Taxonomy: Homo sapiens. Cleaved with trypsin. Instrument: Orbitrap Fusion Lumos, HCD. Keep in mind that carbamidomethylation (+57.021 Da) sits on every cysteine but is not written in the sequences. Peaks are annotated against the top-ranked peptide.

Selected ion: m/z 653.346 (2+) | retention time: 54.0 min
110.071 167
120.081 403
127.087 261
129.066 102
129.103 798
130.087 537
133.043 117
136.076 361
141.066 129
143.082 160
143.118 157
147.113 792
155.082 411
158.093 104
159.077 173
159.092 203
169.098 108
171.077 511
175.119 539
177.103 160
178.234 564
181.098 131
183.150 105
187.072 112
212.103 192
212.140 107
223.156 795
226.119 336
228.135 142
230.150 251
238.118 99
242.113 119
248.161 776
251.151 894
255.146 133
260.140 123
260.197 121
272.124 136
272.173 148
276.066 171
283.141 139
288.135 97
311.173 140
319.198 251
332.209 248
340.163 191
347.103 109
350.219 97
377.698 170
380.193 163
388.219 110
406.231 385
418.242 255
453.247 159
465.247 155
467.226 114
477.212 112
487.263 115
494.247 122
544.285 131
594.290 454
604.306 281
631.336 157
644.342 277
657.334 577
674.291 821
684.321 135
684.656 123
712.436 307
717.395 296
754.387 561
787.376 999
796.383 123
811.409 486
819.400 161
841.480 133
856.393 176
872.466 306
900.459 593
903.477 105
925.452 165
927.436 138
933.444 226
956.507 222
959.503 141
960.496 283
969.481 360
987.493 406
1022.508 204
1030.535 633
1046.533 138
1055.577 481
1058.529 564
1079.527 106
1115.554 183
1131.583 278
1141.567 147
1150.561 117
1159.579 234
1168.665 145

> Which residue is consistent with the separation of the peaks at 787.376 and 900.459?
The difference is 113.083, which corresponds to leucine or isoleucine (L/I), residue mass 113.084.

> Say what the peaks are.
147.113 y1 | 248.161 y2 | 319.198 y3 | 406.231 y4 | 288.135 b2 | 674.291 b5 | 787.376 b6 | 900.459 b7 | 987.493 b8 | 494.247 b8(2+) | 1058.529 b9 | 1159.579 b10 | 129.103 y1-H2O | 130.087 y1-NH3 | 230.150 y2-H2O | 388.219 y4-H2O | 969.481 b8-H2O | 1141.567 b10-H2O | 260.140 a2 | 872.466 a7 | 959.503 a8 | 1030.535 a9 | 1131.583 a10 | 644.342 prec-H2O(2+) | 159.092 imm(W)

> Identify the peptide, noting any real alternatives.
TWRN(deam)DLISATK
Probability correct: 0.95

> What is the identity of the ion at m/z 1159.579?
m/z 1159.579 represents b10, namely the first 10 residues (TWRNDLISAT), charge 1+.